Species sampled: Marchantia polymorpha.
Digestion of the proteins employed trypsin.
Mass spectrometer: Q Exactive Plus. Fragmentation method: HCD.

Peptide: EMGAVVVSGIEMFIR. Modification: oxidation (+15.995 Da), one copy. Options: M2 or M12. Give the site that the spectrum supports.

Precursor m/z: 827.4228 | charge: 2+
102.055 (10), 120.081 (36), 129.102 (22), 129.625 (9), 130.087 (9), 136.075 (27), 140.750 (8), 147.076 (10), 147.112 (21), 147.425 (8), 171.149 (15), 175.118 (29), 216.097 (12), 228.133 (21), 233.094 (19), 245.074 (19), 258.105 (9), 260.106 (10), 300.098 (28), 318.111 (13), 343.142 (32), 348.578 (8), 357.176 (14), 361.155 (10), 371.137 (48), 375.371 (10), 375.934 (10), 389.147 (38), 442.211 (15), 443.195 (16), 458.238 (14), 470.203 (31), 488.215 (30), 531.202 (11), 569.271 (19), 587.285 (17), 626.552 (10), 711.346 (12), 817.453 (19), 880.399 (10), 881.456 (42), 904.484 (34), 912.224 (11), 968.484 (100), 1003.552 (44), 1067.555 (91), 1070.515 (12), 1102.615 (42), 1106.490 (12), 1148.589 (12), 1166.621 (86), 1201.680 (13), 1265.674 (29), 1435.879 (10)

With the modification at M12, the peptide reads EMGAVVVSGIEM(ox)FIR. Supporting ion data: y_8 at 968.484, y_9 at 1067.555 and y_10 at 1166.621. Fit: M12, not M2.

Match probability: 99%
Fragment assignments:
102.055  a_1
120.081  immonium F
175.118  y_1
228.133  internal GAV
233.094  a_2
260.106  internal MGA
300.098  b_3-H2O
318.111  b_3
361.155  a_4
371.137  b_4-H2O
389.147  b_4
470.203  b_5-H2O
488.215  b_5
569.271  b_6-H2O
587.285  b_6
711.346  y_5
817.453  y_7-CH4SO
881.456  y_7
904.484  y_8-CH4SO
968.484  y_8
1003.552  y_9-CH4SO
1067.555  y_9
1102.615  y_10-CH4SO
1166.621  y_10